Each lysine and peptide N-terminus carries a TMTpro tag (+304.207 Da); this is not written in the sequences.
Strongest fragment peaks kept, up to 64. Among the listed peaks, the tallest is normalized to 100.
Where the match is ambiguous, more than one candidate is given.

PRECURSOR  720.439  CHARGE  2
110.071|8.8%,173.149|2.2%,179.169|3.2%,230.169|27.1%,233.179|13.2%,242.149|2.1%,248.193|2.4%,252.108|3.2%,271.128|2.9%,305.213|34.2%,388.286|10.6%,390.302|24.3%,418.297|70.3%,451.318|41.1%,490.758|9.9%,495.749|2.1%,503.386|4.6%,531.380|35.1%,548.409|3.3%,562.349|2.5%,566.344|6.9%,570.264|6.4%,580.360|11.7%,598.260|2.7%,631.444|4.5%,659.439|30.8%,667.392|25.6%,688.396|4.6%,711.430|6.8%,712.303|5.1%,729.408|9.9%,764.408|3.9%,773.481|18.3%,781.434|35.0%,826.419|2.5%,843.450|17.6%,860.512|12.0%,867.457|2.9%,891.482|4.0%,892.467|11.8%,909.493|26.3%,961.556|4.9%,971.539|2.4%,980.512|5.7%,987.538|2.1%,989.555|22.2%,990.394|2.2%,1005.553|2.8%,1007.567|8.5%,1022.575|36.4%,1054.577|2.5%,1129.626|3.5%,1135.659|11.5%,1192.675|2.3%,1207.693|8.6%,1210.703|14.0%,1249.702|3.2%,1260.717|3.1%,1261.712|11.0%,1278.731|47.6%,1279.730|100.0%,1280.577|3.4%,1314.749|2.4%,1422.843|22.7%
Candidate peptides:
1. LLQNSEK (confidence 99%)
Mods: only the fixed ones
Chemical formula: C51[13C]14H112N12[15N]4O19
Theoretical neutral mass: 1438.8641 Da
Backbone bonds with an ion: 6 of 6
Protein: Titin (Ttn, A2ASS6)
Residues: 32457-32463
Taxon: Mus musculus
Order not fixed by the main ion series: none
Peaks accounted for:
418.297,b1
451.318,y1
1022.575,y6
531.380,b2
781.434,y4
305.213,tag ion
659.439,b3
909.493,y5
667.392,y3
390.302,a1
989.555,b6
773.481,b4
860.512,b5
892.467,y5-NH3
580.360,y2
711.430,precursor-H2O 2+
961.556,a6
503.386,a2
631.444,a3
891.482,y5-H2O
764.408,y4-NH3
1005.553,y6-NH3
562.349,y2-H2O
971.539,b6-H2O
242.149,internal-LQ

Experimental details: The specimen is from Mus musculus. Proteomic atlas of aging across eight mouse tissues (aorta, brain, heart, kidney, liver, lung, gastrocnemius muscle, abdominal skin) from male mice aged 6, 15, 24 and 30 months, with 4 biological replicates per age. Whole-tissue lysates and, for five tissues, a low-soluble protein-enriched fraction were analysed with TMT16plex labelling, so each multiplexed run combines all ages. Digestion protease: trypsin. The mass spectrometer used for acquisition was Orbitrap Fusion Lumos.